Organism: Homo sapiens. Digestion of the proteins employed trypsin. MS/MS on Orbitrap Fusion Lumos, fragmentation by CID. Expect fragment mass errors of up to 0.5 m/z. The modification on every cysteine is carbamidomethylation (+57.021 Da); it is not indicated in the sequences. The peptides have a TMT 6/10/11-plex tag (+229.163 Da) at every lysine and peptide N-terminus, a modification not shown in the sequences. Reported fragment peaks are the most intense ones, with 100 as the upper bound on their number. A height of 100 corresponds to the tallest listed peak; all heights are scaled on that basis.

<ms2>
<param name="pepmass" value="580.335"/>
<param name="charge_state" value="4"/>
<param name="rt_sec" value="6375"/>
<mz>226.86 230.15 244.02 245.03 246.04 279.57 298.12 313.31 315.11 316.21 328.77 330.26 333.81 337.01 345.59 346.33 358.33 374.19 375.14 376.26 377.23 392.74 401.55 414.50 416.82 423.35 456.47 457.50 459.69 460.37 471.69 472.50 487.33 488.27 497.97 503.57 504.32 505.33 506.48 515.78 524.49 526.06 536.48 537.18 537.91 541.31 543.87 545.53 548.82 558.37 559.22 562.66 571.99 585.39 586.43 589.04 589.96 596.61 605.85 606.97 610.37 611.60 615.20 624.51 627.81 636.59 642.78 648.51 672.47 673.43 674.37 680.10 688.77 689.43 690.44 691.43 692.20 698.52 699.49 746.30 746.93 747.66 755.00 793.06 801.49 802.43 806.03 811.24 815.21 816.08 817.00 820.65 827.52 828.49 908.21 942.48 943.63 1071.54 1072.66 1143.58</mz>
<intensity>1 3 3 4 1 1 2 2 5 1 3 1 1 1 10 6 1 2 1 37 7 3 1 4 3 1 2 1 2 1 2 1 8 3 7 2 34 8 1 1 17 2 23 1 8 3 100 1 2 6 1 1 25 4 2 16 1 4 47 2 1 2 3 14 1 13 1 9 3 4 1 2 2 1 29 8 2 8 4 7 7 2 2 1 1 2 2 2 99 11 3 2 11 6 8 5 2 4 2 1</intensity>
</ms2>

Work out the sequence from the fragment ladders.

With m/z 580.335 and charge 4+, the precursor has a neutral mass of 2317.311 Da.

y ladder (C-terminus first), start = water + proton (19.018):
y1 376.26: +357.24 = K(+229.16)
y2 504.32: +128.06 = Q
y3 690.44: +186.12 = W
MH+ exceeds the last y ion by 1627.88, corresponding to an unread stretch

The b ions, taken from the N-terminus, build up from a proton (1.007):
b2 456.47: +455.46 = a gap that fits E + P, or L/I + L/I, after taking off the terminal +229.16 (order open)
b3 585.39: +128.92 = E
b4 698.52: +113.13 = L/I
b5 827.52: +129.00 = E
b6 942.48: +114.96 = D
b7 1071.54: +129.06 = E

b 1071.54 plus y 690.44 differs from the neutral mass plus two protons by 557.35 = an unread stretch

Result: <455.46>ELEDE<557.35>WQK, incomplete where a mass is shown. Each L may be isoleucine.

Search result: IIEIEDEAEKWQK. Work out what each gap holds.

455.46: [+229.1629]-II, 455.331 by calculation
557.35: AEK[+229.1629], 557.338 by calculation
The peptide's calculated mass is 2317.314 Da.

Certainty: 99%
Ions assigned: {"y3²⁺": 345.59, "y1": 376.26, "y1+i": 377.23, "b2": 456.47, "y2-NH3": 487.33, "y2-NH3+i": 488.27, "y2": 504.32, "y2+i": 505.33, "y4²⁺": 524.49, "b7²⁺": 536.48, "b8²⁺": 571.99, "b3": 585.39, "b3+i": 586.43, "y5²⁺": 589.04, "y6²⁺": 624.51, "b9²⁺": 636.59, "y3-H2O": 672.47, "y3-NH3": 673.43, "y3-NH3+i": 674.37, "y3": 690.44, "y3+i": 691.43, "b4": 698.52, "b4+i": 699.49, "b10²⁺": 815.21, "b5": 827.52, "b5+i": 828.49, "b11²⁺": 908.21, "b6": 942.48, "b6+i": 943.63, "b7": 1071.54, "b7+i": 1072.66}